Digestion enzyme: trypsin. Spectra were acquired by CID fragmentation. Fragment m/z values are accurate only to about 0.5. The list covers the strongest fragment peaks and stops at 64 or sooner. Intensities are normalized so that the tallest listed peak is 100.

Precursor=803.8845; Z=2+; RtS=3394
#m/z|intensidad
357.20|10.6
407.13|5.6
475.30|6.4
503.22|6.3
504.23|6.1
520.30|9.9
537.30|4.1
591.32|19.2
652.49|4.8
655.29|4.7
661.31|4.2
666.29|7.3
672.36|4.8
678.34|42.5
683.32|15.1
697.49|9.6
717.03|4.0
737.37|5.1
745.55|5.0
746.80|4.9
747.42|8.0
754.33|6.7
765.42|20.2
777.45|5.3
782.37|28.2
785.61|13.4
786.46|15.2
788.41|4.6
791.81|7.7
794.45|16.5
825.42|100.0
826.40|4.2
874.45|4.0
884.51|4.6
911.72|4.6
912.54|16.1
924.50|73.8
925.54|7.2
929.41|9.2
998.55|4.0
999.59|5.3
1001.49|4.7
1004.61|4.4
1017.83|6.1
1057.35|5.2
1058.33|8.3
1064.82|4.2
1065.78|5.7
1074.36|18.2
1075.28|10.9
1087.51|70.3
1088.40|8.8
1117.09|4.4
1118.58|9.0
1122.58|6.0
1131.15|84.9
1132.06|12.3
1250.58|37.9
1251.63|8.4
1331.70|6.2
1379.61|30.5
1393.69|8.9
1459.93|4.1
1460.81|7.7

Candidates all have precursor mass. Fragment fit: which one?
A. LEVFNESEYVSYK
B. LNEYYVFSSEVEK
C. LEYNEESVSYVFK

B = LNEYYVFSSEVEK.

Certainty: very high, 99%
Annotated peaks:
- y5, 591.32
- y6, 678.34
- y7, 825.42
- y8, 924.50
- y9, 1087.51
- y10, 1250.58
- y11, 1379.61
- y12²⁺, 747.42
- b3, 357.20
- b4, 520.30
- b5, 683.32
- b6, 782.37
- b7, 929.41
- b11, 1331.70
- b12, 1460.81
- y6-NH3, 661.31
- b4-NH3, 503.22
- b5-NH3, 666.29
- b6-NH3, 765.42
- b8-H2O, 998.55
- b8-NH3, 999.59
- a5, 655.29
- y7 M+1, 826.40
- y8 M+1, 925.54
- y9 M+1, 1088.40
- y10 M+1, 1251.63